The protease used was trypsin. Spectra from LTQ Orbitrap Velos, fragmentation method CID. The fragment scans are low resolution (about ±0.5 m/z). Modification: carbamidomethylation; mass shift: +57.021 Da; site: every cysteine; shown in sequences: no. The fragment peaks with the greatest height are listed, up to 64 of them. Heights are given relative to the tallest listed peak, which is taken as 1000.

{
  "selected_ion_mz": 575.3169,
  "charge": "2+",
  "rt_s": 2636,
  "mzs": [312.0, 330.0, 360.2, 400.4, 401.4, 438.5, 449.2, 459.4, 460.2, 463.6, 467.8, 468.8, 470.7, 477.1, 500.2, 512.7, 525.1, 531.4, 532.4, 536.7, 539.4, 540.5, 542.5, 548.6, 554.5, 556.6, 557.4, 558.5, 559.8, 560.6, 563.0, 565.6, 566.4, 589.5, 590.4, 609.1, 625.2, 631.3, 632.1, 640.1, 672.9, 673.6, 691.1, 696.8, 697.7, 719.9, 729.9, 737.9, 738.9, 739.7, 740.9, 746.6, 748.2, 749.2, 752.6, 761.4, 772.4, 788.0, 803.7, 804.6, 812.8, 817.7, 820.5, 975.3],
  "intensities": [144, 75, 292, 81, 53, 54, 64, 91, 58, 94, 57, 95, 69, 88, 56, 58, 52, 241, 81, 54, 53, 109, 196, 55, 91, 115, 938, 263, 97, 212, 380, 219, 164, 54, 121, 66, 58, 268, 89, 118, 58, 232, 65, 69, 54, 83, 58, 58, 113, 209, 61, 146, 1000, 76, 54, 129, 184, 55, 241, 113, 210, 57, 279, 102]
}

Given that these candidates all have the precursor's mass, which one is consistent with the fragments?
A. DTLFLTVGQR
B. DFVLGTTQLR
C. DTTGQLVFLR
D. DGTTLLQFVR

Selected: A, DTLFLTVGQR. Totals of matched b and y ions: 10 for A, 2 for B, 1 for C and 3 for D.

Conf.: firm
Explained peaks:
y3+ 360.2
y7+ 820.5
y6+ 673.6
b7-H2O+ 772.4
b5+ 590.4
y4+ 459.4